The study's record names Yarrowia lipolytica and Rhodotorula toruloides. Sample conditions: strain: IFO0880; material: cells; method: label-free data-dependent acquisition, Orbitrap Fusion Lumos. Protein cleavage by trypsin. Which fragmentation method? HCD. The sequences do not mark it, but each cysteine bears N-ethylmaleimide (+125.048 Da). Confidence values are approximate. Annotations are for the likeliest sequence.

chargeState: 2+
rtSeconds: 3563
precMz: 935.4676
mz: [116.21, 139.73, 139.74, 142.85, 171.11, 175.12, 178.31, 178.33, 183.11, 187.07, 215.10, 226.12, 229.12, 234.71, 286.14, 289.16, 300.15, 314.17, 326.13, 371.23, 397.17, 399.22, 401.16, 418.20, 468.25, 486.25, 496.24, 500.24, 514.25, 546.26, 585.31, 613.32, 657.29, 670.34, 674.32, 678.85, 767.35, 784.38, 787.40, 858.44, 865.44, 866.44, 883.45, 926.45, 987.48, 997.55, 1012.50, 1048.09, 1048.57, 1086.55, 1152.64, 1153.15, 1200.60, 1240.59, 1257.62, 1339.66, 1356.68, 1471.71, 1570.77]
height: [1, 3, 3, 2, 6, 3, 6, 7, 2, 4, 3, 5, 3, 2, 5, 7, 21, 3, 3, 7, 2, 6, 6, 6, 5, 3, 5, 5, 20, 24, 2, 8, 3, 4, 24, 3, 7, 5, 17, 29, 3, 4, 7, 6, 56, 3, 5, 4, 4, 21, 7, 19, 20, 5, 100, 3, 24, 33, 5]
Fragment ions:
y1 175.12
y2 289.16
y3 418.20
y5 546.26
y6 674.32
y7 787.40
y8 858.44
y9 987.48
y10 1086.55
y11 1200.60
y12 1257.62
y13 1356.68
y13++ 678.85
y14 1471.71
y15 1570.77
b2 171.11
b3 300.15
b4 399.22
b5 514.25
b6 613.32
b7 670.34
b8 784.38
b9 883.45
b10 1012.50
y6-NH3 657.29
y12-NH3 1240.59
y13-NH3 1339.66
b5-H2O 496.24
b8-NH3 767.35
b9-H2O 865.44
a4 371.23
precursor-H2O++ 926.45
internal GE 187.07
internal VD 215.10
internal EV 229.12
internal GEV 286.14
internal GEVD 401.16
Proposed peptide: LGEVDVGNVEALQGAENR [confident]
Modified residues: none
Formula: C77H128N24O30
Share of listed intensity explained: 85%
Backbone bonds with an ion: 15 of 17
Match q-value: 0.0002
Order taken from the database: L1-G2, G14-A15